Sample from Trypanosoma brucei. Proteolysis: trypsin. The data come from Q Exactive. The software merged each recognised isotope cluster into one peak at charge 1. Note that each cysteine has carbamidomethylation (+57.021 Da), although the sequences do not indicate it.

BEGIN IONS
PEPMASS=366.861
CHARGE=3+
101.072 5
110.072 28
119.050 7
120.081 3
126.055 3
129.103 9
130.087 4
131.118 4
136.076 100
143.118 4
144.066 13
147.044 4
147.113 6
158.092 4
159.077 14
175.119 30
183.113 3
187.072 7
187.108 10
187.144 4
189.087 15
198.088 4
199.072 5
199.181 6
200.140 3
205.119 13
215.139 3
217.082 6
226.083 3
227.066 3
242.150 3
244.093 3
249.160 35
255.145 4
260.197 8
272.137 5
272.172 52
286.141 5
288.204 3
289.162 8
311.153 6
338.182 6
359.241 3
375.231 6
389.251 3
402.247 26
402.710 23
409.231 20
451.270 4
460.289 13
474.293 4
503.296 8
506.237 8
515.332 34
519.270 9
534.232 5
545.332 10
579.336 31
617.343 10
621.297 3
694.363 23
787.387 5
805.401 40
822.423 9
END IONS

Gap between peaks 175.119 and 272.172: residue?
A difference of 97.053 is observed; it matches proline (P), residue mass 97.053.

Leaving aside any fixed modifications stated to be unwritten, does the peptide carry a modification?
Negative.

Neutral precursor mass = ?
It comes to 1097.561 Da, via (m/z − 1.00728) × 3.

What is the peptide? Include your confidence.
* YIQDGLHPR - confident, 99%

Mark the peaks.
{"101.07": "immonium Q", "110.07": "immonium H", "136.08": "immonium Y", "158.09": "y1-NH3", "175.12": "y1", "205.12": "y3++", "242.15": "int. IQ", "244.09": "int. QD", "249.16": "a2", "255.15": "y2-NH3", "272.17": "y2", "286.14": "int. DGL", "402.71": "y7-H2O++", "409.23": "y3", "579.34": "y5", "694.36": "y6", "805.40": "y7-NH3", "822.42": "y7"}

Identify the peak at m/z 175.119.
m/z 175.119 = y1; the last residue (R), charge 1+.

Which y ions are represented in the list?
y1, y2, y3, y5, y6 and y7.